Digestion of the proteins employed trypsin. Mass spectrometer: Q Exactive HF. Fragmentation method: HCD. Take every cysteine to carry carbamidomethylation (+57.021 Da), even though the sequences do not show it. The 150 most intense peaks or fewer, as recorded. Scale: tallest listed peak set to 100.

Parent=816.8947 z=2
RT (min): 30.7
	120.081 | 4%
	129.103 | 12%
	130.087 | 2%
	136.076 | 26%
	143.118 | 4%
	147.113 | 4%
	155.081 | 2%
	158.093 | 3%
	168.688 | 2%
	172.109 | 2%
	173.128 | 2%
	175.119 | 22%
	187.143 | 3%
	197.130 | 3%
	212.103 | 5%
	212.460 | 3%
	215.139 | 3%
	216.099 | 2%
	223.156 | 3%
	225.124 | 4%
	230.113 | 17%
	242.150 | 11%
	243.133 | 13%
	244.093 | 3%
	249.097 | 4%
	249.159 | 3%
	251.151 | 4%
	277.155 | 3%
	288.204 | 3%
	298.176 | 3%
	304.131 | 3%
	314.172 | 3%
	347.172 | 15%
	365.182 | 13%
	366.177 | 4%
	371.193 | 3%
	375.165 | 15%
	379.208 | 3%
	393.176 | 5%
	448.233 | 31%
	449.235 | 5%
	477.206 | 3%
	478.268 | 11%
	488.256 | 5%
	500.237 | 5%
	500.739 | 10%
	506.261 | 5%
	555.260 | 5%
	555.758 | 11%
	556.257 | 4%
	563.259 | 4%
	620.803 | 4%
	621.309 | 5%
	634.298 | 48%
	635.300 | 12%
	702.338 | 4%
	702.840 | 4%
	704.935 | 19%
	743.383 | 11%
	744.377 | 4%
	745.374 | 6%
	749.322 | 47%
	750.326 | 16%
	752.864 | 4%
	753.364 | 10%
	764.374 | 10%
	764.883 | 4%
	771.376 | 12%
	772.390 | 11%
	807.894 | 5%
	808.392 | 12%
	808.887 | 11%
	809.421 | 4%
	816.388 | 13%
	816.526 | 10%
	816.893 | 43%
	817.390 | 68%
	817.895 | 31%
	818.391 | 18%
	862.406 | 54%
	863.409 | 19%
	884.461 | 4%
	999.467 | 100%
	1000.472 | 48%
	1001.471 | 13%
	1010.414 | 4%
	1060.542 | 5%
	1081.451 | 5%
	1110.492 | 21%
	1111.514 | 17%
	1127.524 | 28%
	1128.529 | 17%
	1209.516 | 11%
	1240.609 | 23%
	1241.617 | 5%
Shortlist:
- AGTYLQHLDADCLR, almost certain, 99%
Modified residues: only the fixed ones
Molecular formula: C69H109N21O23S
Calculated mass: 1631.7726 Da
Error: +1.4 ppm
Cleavages seen: 12 of 13
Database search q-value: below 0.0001
Observed mass: 1631.775 Da
Fragment ions:
Y immonium	136.08
y1-17	158.09
y1	175.12
b3-18	212.10
internal HL-28	223.16
b3	230.11
internal LQ	242.15
internal YL-28	249.16
internal HL	251.15
internal YL	277.16
y2	288.20
a4	365.18
internal HLD	366.18
b4-18	375.17
internal LQH	379.21
b4	393.18
y3	448.23
y3 iso1	449.24
a5	478.27
y8^2	500.24
b5	506.26
y9-18^2	555.26
y9-17^2	555.76
y9-17^2 iso1	556.26
y4	563.26
y10^2	620.80
y10^2 iso1	621.31
y5	634.30
y5 iso1	635.30
y11^2	702.34
y11^2 iso1	702.84
a7	743.38
y6	749.32
y6 iso1	750.33
y12^2	752.86
b7-18	753.36
b7	771.38
p-18^2	807.89
p^2	816.89
p^2 iso1	817.39
p^2 iso2	817.90
p^2 iso3	818.39
y7	862.41
y7 iso1	863.41
b8	884.46
y8	999.47
y8 iso1	1000.47
y8 iso2	1001.47
y9-17	1110.49
y9	1127.52
y9 iso1	1128.53
y10	1240.61
y10 iso1	1241.62